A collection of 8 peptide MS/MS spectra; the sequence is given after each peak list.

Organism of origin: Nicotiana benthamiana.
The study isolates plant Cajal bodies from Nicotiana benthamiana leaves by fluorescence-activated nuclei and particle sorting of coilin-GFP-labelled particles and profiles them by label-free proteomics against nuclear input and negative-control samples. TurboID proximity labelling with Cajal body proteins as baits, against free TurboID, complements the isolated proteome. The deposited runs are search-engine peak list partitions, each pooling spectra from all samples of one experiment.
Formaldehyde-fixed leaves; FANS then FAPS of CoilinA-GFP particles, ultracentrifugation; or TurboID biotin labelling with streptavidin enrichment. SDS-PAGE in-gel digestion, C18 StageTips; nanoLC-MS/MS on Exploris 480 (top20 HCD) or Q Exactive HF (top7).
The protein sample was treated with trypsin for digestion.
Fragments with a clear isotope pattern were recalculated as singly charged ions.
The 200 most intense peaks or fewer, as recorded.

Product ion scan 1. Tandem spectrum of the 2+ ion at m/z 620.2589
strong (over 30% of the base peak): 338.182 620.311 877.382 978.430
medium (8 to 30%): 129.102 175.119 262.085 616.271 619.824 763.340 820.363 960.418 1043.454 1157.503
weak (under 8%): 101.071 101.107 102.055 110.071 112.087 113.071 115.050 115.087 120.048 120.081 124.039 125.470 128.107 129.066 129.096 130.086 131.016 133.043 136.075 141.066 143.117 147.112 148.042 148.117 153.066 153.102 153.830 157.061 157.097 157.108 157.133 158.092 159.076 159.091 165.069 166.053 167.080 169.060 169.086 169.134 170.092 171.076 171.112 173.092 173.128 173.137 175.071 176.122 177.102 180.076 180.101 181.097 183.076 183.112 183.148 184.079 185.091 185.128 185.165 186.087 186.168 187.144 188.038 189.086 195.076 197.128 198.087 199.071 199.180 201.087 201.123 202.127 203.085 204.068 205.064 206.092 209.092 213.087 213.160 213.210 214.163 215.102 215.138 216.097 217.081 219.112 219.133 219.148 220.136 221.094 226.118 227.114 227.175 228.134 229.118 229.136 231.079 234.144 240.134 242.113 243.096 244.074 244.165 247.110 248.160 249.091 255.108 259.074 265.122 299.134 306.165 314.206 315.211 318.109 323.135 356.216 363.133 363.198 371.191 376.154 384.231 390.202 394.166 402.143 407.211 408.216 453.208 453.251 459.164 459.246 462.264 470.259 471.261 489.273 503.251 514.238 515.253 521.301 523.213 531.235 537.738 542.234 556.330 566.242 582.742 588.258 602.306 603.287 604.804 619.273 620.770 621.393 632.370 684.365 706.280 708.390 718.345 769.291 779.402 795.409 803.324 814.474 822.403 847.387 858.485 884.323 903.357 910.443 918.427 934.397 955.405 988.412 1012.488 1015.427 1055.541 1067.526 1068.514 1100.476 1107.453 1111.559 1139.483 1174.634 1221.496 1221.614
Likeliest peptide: GGM[Oxidation]TGGFYDYR [0.99]
Elemental formula: C54H74N14O18S
Calculated mass: 1238.5026 Da
Mass error: +0.5 ppm
Bond coverage: 9 of 10
Stretches of unproven order: none
Peak labels:
immonium R-NH3: 112.087
b2: 115.050
immonium F: 120.081
immonium Y: 136.075
internal TG-H2O: 141.066
y1-H2O: 157.108
y1-NH3: 158.092
internal TG: 159.076
y1: 175.119
y1 13C: 176.122
b3-CH4SO: 198.087
internal GM[Oxidation]: 205.064
internal TGG: 216.097
internal M[Oxidation]T-CO: 221.094
internal M[Oxidation]T-H2O: 231.079
b3-H2O: 244.074
internal M[Oxidation]T: 249.091
b3: 262.085
b4-CH4SO: 299.134
y2: 338.182
b4: 363.133
b5-H2O: 402.143
y3: 453.208
b6-H2O: 459.164
y10-H2O^2: 582.742
p-CH4SO^2: 588.258
y4: 616.271
y5: 763.340
b8-H2O: 769.291
y6: 820.363
y7: 877.382
b9-H2O: 884.323
y8-H2O: 960.418
y8: 978.430
y9-H2O: 1107.453

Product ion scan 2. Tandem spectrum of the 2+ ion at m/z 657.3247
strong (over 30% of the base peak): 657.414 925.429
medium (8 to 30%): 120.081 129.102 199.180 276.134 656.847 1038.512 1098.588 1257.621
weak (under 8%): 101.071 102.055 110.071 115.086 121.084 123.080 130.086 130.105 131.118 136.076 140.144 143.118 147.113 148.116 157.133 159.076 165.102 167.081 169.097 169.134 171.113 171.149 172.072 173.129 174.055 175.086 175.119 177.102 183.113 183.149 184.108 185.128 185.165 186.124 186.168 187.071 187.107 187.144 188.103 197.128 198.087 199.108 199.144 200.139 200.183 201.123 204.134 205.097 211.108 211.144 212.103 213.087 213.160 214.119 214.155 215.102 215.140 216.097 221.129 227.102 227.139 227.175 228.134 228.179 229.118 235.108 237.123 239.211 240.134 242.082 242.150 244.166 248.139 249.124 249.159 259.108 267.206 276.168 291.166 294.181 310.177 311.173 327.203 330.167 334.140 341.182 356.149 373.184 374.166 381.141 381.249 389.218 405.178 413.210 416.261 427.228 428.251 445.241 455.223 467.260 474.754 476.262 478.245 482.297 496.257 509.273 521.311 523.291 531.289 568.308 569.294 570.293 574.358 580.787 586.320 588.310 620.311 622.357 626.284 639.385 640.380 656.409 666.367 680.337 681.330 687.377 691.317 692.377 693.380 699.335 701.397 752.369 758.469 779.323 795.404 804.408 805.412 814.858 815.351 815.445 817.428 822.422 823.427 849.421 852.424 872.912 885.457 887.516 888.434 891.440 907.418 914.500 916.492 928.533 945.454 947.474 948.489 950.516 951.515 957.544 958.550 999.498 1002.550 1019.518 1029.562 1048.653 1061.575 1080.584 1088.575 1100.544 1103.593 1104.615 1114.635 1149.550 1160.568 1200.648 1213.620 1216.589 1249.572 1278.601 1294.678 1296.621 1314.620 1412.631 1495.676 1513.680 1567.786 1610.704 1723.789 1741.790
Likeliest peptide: FQLPEEPYYK [0.98]
Elemental formula: C64H88N12O18
Calculated mass: 1312.6340 Da
Mass error: +0.7 ppm
Bond coverage: 6 of 9
Stretches of unproven order: F1-Q2, P4-E5, P7-Y8
Peak labels:
immonium Q: 101.071
immonium E: 102.055
immonium F: 120.081
immonium F 13C: 121.084
y1-H2O: 129.102
y1-NH3: 130.086
y1-H2O 13C: 130.105
immonium Y: 136.076
y1: 147.113
y1 13C: 148.116
a2: 248.139
b2-NH3: 259.108
b2: 276.134
y2: 310.177
b3: 389.218
y4: 570.293
y5-H2O: 681.330
y5: 699.335
internal PEEPYY: 779.323
y7-H2O: 907.418
y7: 925.429
y8: 1038.512
y9-NH3: 1149.550

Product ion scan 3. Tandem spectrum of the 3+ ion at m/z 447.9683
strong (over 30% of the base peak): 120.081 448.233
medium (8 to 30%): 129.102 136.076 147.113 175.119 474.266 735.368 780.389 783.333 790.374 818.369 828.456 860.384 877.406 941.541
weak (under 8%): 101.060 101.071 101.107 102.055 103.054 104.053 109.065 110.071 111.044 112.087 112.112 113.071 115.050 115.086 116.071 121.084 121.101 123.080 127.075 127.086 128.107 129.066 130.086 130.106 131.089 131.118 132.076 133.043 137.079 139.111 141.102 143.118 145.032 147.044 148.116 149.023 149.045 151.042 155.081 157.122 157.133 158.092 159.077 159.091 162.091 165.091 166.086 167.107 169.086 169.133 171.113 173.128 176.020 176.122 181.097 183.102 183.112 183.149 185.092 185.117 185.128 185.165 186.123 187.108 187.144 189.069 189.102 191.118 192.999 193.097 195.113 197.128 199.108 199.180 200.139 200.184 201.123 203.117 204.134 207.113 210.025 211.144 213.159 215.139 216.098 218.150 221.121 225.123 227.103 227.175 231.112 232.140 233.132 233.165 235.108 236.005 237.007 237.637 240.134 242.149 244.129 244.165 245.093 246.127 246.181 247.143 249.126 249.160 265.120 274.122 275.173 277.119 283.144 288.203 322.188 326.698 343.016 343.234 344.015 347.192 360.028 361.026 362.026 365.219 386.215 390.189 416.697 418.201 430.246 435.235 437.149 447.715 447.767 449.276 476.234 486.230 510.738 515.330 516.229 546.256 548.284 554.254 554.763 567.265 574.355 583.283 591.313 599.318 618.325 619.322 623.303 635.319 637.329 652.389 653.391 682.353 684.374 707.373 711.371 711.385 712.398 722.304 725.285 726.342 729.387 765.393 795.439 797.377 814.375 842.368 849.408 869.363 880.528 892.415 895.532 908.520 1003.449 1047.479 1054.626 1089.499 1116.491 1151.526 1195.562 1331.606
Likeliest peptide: TKIMLILLIVGK [0.90]
Elemental formula: C64H120N14O14S
Calculated mass: 1340.8829 Da
Mass error: +0.1 ppm
Bond coverage: 4 of 11
Stretches of unproven order: T1-I3, L5-V10
Peak labels:
immonium K: 101.107
immonium M: 104.053
y1-H2O: 129.102
y1-NH3: 130.086
y1-H2O 13C: 130.106
y1-NH3 13C: 131.089
y1: 147.113
y1 13C: 148.116
y2-H2O: 186.123
y2-NH3: 187.108
y2: 204.134
b4^2: 237.637
b3: 343.234
b4: 474.266

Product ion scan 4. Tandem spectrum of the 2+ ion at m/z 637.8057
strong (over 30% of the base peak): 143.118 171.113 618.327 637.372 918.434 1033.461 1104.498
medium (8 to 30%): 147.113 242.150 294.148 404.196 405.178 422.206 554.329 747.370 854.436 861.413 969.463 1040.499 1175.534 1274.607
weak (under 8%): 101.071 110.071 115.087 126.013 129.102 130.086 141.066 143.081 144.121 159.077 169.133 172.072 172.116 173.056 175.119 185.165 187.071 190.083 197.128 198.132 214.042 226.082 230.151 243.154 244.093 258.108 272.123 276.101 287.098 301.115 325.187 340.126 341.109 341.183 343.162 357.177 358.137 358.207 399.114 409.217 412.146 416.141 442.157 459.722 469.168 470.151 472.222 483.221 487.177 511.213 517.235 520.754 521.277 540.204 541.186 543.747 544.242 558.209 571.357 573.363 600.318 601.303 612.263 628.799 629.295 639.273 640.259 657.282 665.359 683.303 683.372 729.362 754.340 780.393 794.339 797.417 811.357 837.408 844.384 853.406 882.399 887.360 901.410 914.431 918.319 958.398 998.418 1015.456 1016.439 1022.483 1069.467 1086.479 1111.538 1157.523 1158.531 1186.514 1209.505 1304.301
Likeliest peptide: VAADGNEPVQM[Oxidation]K [0.99]
Elemental formula: C52H87N15O20S
Calculated mass: 1273.5973 Da
Mass error: -0.3 ppm
Bond coverage: 11 of 11
Stretches of unproven order: none
Peak labels:
immonium Q: 101.071
internal AA-CO: 115.087
y1-H2O: 129.102
y1-NH3: 130.086
internal AA: 143.081
a2: 143.118
a2 13C: 144.121
y1: 147.113
internal AD-CO: 159.077
internal PV-CO: 169.133
b2: 171.113
internal GN: 172.072
b2 13C: 172.116
internal DG: 173.056
internal AD: 187.071
internal PV: 197.128
internal PV 13C: 198.132
internal NE-H2O: 226.082
y2-CH4SO: 230.151
b3: 242.150
b3 13C: 243.154
internal NE: 244.093
internal AAD: 258.108
internal QM[Oxidation]: 276.101
internal DGN: 287.098
y2: 294.148
internal GNE: 301.115
internal PVQ: 325.187
b4: 357.177
internal ADGN: 358.137
y3-CH4SO: 358.207
y3-H2O: 404.196
y3-NH3: 405.178
internal DGNE: 416.141
y3: 422.206
y8^2: 459.722
internal PVQM[Oxidation]: 472.222
b6-NH3: 511.213
y9^2: 517.235
y4: 521.277
y10-H2O^2: 543.747
y10-NH3^2: 544.242
y5-CH4SO: 554.329
y5-NH3: 601.303
y5: 618.327
p-H2O^2: 628.799
p-H2O^2 13C: 629.295
b7-NH3: 640.259
b7: 657.282
y6-CH4SO: 683.372
y6-H2O: 729.362
y6: 747.370
b8: 754.340
y7-CH4SO: 797.417
y7-NH3: 844.384
b9: 853.406
y8-CH4SO: 854.436
y7: 861.413
y8-NH3: 901.410
y8: 918.434
y9-CH4SO: 969.463
y9-H2O: 1015.456
y9-NH3: 1016.439
y9: 1033.461
y10-CH4SO: 1040.499
y10-H2O: 1086.479
y10: 1104.498
y11-CH4SO: 1111.538
y11-H2O: 1157.523
y11-H2O 13C: 1158.531
y11: 1175.534
p: 1274.607

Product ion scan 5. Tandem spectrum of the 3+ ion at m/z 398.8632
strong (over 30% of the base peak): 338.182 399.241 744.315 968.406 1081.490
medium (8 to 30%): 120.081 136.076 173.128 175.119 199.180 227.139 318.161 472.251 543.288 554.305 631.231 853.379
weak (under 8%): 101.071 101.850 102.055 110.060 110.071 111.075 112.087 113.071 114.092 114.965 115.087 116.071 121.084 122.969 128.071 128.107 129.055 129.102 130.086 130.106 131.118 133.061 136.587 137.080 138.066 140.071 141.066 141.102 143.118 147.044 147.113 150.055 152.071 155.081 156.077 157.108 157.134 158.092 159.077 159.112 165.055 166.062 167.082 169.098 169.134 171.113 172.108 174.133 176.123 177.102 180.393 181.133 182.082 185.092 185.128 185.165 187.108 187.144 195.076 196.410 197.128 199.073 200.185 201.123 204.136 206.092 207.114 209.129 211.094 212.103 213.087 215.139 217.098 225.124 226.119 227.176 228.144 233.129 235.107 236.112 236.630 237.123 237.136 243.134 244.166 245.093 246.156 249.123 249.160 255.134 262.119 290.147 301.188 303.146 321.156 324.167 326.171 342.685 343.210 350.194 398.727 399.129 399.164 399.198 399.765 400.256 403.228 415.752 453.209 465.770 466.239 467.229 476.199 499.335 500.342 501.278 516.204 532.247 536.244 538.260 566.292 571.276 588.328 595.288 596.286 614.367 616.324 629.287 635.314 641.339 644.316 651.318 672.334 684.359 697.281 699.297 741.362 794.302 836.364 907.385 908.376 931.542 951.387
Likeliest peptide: IIDREDDYR [0.99]
Elemental formula: C50H79N15O19
Calculated mass: 1193.5677 Da
Mass error: +0.1 ppm
Bond coverage: 7 of 8
Stretches of unproven order: E5-D6
Peak labels:
immonium E: 102.055
immonium R-NH3: 112.087
immonium Y: 136.076
immonium Y 13C: 137.080
y1-H2O: 157.108
y1-NH3: 158.092
y1: 175.119
y1 13C: 176.123
a2: 199.180
a2 13C: 200.185
b2: 227.176
y2-NH3: 321.156
y2: 338.182
y3: 453.209
internal DRED: 516.204
y8-H2O^2: 532.247
y5: 697.281
y6: 853.379
y7-NH3: 951.387
y7: 968.406
y8: 1081.490

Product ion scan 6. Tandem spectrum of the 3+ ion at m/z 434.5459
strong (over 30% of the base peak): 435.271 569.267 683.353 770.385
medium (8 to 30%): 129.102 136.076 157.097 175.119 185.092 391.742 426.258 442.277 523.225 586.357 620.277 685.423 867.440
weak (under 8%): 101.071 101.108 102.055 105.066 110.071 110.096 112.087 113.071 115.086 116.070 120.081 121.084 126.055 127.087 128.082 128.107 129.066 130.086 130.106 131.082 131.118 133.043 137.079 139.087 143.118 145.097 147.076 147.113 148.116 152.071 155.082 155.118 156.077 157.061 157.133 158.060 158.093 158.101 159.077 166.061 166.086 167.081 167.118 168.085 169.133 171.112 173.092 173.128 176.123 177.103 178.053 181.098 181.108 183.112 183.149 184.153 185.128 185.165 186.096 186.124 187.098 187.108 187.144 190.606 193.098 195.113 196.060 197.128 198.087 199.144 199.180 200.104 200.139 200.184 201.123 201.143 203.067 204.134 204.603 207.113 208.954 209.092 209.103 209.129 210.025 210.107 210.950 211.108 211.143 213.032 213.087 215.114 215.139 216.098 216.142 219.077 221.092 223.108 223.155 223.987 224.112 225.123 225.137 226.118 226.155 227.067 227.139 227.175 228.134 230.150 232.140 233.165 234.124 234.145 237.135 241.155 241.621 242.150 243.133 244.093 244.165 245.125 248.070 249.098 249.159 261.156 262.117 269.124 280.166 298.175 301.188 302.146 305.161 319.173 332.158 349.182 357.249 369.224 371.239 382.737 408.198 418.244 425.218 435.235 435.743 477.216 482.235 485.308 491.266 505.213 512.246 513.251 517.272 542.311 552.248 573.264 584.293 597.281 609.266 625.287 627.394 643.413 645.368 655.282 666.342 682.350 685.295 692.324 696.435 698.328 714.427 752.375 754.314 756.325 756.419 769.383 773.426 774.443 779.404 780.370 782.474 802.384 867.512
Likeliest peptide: HAAQDPISYSGR [0.99]
Elemental formula: C55H84N18O19
Calculated mass: 1300.6160 Da
Mass error: -0.1 ppm
Bond coverage: 9 of 11
Stretches of unproven order: H1-A2, A3-Q4
Peak labels:
immonium Q: 101.071
immonium H: 110.071
immonium R-NH3: 112.087
immonium Y: 136.076
immonium Y 13C: 137.079
y1-NH3: 158.093
y1: 175.119
y1 13C: 176.123
a2: 181.108
b4^2: 204.603
b2: 209.103
b2 13C: 210.107
y2-NH3: 215.114
y2: 232.140
y4^2: 241.621
b5^2: 262.117
internal PIS-H2O: 280.166
internal PIS: 298.175
y3-NH3: 302.146
y3: 319.173
b4: 408.198
y4: 482.235
b5-H2O: 505.213
b5: 523.225
y5: 569.267
b6: 620.277
y6: 682.350
y7: 779.404
b8-H2O: 802.384

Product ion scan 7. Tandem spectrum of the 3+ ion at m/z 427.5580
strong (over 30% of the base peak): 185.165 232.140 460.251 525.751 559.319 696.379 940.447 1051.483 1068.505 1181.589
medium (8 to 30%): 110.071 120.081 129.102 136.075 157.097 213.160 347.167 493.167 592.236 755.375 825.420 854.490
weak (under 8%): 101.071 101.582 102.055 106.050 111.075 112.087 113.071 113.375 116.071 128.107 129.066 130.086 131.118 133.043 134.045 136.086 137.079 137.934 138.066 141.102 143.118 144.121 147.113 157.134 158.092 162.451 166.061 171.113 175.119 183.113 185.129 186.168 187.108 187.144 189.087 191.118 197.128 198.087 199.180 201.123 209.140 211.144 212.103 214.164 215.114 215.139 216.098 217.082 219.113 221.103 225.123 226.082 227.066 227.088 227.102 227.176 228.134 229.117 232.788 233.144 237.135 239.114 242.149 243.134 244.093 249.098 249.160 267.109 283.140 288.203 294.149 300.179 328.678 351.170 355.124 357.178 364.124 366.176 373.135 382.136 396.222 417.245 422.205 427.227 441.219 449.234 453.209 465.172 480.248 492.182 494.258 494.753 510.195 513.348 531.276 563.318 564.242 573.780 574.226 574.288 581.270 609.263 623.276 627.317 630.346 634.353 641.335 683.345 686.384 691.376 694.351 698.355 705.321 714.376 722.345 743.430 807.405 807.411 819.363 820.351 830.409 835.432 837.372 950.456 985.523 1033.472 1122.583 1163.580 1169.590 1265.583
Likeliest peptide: VLQDEHVIDGR [0.99]
Elemental formula: C54H89N17O19
Calculated mass: 1279.6521 Da
Mass error: +0.1 ppm
Bond coverage: 10 of 10
Stretches of unproven order: none
Peak labels:
immonium Q: 101.071
immonium E: 102.055
immonium H: 110.071
immonium H 13C: 111.075
immonium R-NH3: 112.087
y1-NH3: 158.092
y1: 175.119
a2: 185.165
a2 13C: 186.168
internal ID-CO: 201.123
internal HV-CO: 209.140
b2: 213.160
b2 13C: 214.164
y2-NH3: 215.114
internal QD-CO: 216.098
internal ID: 229.117
y2: 232.140
y2 13C: 233.144
internal HV: 237.135
internal EH-CO: 239.114
internal LQ: 242.149
internal QD: 244.093
internal EH-H2O: 249.098
internal EH: 267.109
y3: 347.167
internal QDE-H2O: 355.124
internal LQD: 357.178
internal DEH-H2O: 364.124
internal EHV: 366.176
internal QDE: 373.135
internal DEH: 382.136
y4: 460.251
internal QDEH: 510.195
y9-H2O^2: 525.751
y5: 559.319
a6: 694.351
y6: 696.379
b6-NH3: 705.321
b6: 722.345
y7-H2O: 807.411
y7: 825.420
y8: 940.447
y9-NH3: 1051.483
y9: 1068.505
y10-H2O: 1163.580
y10: 1181.589

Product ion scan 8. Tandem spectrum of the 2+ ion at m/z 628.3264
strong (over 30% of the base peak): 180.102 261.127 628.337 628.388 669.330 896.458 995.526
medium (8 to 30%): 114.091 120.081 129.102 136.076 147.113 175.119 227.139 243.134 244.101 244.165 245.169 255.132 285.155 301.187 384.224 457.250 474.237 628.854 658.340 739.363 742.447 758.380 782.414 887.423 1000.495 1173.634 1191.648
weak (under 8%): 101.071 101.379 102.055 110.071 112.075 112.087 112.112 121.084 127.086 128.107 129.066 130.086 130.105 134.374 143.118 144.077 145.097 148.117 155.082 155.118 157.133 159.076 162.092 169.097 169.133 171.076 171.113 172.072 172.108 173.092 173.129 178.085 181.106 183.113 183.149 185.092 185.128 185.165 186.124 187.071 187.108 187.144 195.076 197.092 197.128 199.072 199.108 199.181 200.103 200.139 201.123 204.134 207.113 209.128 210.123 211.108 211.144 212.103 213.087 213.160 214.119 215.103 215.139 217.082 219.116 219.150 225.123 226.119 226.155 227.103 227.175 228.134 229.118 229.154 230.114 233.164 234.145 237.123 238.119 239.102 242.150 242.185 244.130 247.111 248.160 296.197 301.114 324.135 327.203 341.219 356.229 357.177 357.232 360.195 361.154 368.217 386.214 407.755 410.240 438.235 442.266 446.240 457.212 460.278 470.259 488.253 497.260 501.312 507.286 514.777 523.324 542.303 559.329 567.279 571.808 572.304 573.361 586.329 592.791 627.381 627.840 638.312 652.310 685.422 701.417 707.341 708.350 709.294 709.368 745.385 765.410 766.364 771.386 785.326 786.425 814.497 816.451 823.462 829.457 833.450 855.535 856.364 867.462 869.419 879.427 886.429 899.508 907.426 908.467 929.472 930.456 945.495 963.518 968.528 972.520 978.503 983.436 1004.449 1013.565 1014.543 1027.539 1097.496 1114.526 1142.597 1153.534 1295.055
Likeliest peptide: LM[Oxidation]VNLPDAPNR [0.99]
Elemental formula: C53H90N16O17S
Calculated mass: 1254.6391 Da
Mass error: -0.6 ppm
Bond coverage: 7 of 10
Stretches of unproven order: L1-M2, P6-D7, P9-N10
Peak labels:
immonium R-NH3: 112.087
y1: 175.119
b2-CH4SO: 197.128
b2: 261.127
b3-CH4SO: 296.197
internal VNL: 327.203
b3: 360.195
internal M[Oxidation]VN: 361.154
y3: 386.214
b4-CH4SO: 410.240
a4: 446.240
b4-NH3: 457.212
y4: 457.250
b4: 474.237
b5-CH4SO: 523.324
y6-NH3: 652.310
y6: 669.330
y7: 782.414
y8-NH3: 879.427
y8: 896.458
y9-NH3: 978.503
y9: 995.526